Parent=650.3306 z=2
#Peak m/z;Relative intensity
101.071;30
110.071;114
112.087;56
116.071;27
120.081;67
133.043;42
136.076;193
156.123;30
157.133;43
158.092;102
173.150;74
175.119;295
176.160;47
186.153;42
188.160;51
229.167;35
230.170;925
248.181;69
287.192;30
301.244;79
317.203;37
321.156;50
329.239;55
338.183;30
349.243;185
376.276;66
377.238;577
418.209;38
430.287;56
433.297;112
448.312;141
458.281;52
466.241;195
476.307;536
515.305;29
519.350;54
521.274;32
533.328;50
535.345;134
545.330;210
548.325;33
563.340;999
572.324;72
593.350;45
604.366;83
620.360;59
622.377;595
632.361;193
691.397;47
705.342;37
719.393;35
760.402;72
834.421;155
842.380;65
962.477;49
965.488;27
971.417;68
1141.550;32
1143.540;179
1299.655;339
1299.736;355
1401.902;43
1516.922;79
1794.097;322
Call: (tmt)-VEGGFDQYR
Est. probability: 0.99
Theoretical neutral mass: 1298.6458 Da
Matched intensity: 34%
Bonds covered: 8 of 8
Measured neutral mass: 1298.647 Da
Ions assigned: 230.170 tag ion; 1299.655 p; 175.119 y1; 466.241 y3; 136.076 Y immonium; 834.421 b6; 158.092 y1-NH3; 301.244 a1; 572.324 b4; 971.417 y8; 120.081 F immonium; 842.380 y7; 430.287 a2; 112.087 R-NH3 immonium; 329.239 b1; 458.281 b2; 321.156 y2-NH3; 962.477 b7; 691.397 a5; 719.393 b5; 101.071 Q immonium; 338.183 y2; 515.305 b3

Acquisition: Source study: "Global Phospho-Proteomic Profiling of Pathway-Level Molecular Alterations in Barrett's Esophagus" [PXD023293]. Species of origin: Homo sapiens. Sample details: material: esophageal biopsy; multiplexed: Barrett's esophagus, paired adjacent normal and non-Barrett's control biopsies. Protease for the digest: trypsin. For these measurements the instrument was Q Exactive HF-X. Fragment m/z values are singly charged equivalents where a charge could be assigned, and as recorded otherwise.